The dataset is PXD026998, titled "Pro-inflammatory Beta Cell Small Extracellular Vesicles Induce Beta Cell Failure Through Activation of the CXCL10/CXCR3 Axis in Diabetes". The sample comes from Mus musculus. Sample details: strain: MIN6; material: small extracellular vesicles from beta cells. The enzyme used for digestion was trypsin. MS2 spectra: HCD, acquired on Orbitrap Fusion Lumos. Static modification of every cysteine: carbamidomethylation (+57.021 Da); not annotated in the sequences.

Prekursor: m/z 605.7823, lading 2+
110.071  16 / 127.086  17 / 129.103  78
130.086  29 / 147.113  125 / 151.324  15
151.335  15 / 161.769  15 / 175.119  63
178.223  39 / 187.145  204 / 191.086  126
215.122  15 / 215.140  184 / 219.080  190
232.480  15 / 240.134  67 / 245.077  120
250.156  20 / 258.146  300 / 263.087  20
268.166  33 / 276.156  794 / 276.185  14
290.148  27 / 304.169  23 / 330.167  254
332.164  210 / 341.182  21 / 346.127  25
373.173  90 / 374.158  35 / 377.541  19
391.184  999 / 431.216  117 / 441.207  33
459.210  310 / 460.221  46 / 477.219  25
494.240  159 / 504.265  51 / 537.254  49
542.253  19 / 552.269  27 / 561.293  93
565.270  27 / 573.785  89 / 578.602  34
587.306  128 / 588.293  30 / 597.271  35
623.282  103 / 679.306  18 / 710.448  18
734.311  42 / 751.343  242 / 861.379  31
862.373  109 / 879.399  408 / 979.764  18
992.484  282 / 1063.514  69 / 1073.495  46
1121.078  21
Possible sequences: {"M(+15.99)ALQQEGFDR": "confident, 99%"}
Mods: oxidation on M1
Formula: C50H79N15O18S
Theoretical neutral mass: 1209.5448 Da
Error: +4.3 ppm
Intensity explained: 33%
Bond coverage: 8 of 9
From protein: Neuroendocrine convertase 2 (Pcsk2, P21661)
Location: 96-105
Residues the ladder does not order: G7-F8
Fragment matches: y7+ = 879.399; y8+ = 992.484; y6+ = 751.343; b3+ = 332.164; b2+ = 219.080; y4+ = 494.240; a2+ = 191.086; y7-NH3+ = 862.373; y5+ = 623.282; prec-CH4SO++ = 573.785; y9+ = 1063.514; y1+ = 175.119; b4+ = 460.221; y6-NH3+ = 734.311; prec-NH3++ = 597.271; b3-CH4SO+ = 268.166; y7-H2O+ = 861.379; y2+ = 290.148; a3+ = 304.169